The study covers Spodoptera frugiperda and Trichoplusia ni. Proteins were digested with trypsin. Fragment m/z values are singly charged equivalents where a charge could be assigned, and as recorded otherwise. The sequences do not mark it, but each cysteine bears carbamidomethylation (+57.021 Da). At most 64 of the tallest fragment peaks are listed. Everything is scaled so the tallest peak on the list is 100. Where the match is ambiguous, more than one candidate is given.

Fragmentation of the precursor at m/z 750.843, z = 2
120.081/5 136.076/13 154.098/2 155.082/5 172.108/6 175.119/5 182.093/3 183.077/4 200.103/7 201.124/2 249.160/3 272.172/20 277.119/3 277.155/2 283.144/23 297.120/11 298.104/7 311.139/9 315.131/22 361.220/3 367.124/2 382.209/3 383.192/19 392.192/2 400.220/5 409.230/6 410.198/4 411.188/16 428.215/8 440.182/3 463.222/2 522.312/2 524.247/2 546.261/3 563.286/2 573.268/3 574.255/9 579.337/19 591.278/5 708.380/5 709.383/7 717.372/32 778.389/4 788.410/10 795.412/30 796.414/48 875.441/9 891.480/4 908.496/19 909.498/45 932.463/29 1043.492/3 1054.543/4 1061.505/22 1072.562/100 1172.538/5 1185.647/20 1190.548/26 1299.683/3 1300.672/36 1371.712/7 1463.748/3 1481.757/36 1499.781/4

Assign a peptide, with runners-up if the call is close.
YFEEGSAPCVSVR
Probability correct: 99%

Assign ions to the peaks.
y1 175.119, y3 361.220, y6 717.372, y7 788.410, y8 875.441, y9 932.463, y10 1061.505, y11 1190.548, b2 311.139, b3 440.182, y10-H2O 1043.492, y11-H2O 1172.538, a2 283.144, imm. F 120.081, imm. Y 136.076

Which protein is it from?
Interferon-related developmental regulator 1 (LOC113502267, A0A7E5WFT7, Trichoplusia ni), residues 330 to 342.

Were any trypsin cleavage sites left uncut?
The peptide contains none.